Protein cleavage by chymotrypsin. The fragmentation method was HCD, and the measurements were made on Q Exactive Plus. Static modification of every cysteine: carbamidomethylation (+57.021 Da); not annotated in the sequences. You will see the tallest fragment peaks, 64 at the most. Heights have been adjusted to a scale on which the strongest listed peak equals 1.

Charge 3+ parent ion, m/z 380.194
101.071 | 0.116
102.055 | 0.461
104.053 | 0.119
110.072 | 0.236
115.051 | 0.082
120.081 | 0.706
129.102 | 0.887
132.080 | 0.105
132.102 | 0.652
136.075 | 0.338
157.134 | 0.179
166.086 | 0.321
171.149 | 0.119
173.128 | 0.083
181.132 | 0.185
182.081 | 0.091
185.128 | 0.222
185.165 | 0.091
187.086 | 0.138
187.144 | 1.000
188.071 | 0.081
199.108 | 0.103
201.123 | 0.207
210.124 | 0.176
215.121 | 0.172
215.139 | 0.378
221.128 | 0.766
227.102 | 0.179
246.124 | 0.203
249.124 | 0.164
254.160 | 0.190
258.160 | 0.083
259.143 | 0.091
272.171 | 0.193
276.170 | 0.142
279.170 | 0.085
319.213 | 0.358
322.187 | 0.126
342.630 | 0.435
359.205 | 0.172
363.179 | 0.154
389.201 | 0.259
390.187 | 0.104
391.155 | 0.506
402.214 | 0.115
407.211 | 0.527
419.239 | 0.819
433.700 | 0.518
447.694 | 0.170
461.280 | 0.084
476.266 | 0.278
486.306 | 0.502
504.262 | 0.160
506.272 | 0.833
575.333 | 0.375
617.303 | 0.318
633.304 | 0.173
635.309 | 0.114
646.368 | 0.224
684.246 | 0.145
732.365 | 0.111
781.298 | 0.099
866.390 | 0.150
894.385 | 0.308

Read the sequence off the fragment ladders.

The 3+ precursor at m/z 380.194 corresponds to a neutral mass of 1137.560 Da.

The y ions, taken from the C-terminus, build up from water plus a proton (19.018):
y1 166.086: +147.068 = F
y2 322.187: +156.101 = R
y3 419.239: +97.052 = P
y4 506.272: +87.033 = S
y5 635.309: +129.037 = E
y6 732.365: +97.056 = P
Whole peptide (MH+) minus the last y ion: 406.20 = a stretch of undetermined residues

Take a proton (1.007) as the start and read the b series from the N-terminus:
b2 276.170: +275.163 = a gap (could be F + K, in either order)
b3 407.211: +131.041 = M
b4 504.262: +97.051 = P
b5 633.304: +129.042 = E

These singly charged ions give only part of the sequence: <gap 275.163>MPESPRF.

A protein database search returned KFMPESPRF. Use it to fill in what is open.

275.163 = KF (calculated 275.163)
Its calculated mass is 1137.564 Da, and the precursor gives 1137.560.

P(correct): 99%
Fragment matches: [(166.086, "y1"), (322.187, "y2"), (419.239, "y3"), (210.124, "y3++"), (506.272, "y4"), (635.309, "y5"), (732.365, "y6"), (276.170, "b2"), (407.211, "b3"), (504.262, "b4"), (633.304, "b5"), (402.214, "y3-NH3"), (617.303, "y5-H2O"), (258.160, "b2-H2O"), (259.143, "b2-NH3"), (389.201, "b3-H2O"), (390.187, "b3-NH3"), (476.266, "a4"), (102.055, "immonium E"), (104.053, "immonium M"), (120.081, "immonium F")]